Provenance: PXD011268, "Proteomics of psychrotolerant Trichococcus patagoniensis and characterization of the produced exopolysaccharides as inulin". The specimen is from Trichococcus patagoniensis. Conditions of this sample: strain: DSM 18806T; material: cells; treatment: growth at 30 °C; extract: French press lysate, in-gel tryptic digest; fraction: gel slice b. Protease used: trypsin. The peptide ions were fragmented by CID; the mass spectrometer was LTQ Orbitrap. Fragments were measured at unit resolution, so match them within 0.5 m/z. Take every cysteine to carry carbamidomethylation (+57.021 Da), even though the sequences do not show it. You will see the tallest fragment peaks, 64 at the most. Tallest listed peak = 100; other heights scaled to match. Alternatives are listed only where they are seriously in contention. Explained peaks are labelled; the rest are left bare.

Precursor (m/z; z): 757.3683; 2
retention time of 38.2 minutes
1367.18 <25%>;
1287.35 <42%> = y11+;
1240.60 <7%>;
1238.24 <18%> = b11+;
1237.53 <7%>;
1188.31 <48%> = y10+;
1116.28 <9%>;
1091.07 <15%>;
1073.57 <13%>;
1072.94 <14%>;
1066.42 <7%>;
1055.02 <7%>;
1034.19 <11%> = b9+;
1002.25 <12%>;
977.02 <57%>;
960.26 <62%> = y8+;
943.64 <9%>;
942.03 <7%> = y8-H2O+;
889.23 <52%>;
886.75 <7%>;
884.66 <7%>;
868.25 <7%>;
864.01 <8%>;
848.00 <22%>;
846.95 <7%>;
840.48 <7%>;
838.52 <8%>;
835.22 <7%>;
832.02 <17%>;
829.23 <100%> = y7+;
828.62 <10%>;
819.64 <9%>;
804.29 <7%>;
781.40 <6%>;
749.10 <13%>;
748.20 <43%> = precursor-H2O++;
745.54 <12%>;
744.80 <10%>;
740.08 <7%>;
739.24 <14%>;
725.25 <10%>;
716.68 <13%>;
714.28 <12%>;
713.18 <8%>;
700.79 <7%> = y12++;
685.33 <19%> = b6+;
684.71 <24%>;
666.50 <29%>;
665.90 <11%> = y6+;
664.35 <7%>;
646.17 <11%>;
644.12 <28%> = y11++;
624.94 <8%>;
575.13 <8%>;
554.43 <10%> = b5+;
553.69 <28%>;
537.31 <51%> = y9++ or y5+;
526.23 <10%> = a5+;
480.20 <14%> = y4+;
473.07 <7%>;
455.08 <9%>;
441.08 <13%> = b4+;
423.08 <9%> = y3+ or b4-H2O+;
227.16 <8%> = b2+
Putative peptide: LIVDLMYEGGM(+15.99)EK
Confidence: 99%
Alternative assignments: none in contention
Monoisotopic mass: 1512.7204 Da | Precursor mass error: +1.1 ppm | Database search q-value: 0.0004 | Protein: Ketol-acid reductoisomerase (NADP(+)) (ilvC, A0A2T5IKW6) | Protein's organism: Trichococcus patagoniensis